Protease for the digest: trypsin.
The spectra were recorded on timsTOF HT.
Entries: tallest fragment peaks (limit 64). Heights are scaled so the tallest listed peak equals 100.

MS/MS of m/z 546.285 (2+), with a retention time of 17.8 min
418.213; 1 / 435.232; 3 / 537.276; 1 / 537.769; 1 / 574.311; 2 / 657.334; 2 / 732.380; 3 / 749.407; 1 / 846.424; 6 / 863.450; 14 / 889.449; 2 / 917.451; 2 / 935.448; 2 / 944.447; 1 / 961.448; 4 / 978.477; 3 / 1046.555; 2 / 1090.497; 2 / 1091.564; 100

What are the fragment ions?
418.213 is y3-NH3+; 435.232 is y3+; 537.276 is precursor-H2O++; 537.769 is precursor-NH3++; 574.311 is y4-NH3+; 657.334 is b6+; 732.380 is y6-NH3+; 749.407 is y6+; 846.424 is y7-NH3+; 863.450 is y7+; 889.449 is a8+; 917.451 is b8+; 961.448 is y8-NH3+; 978.477 is y8+; 1091.564 is precursor+

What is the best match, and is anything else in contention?
IDNSARPYR (near certain, 99%)

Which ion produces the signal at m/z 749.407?
The signal at m/z 749.407 is annotated y6+: the last 6 residues (SARPYR), charge 1+.

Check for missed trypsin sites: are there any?
No.

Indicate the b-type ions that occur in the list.
b6 and b8.

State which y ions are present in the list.
y3, y6, y7 and y8.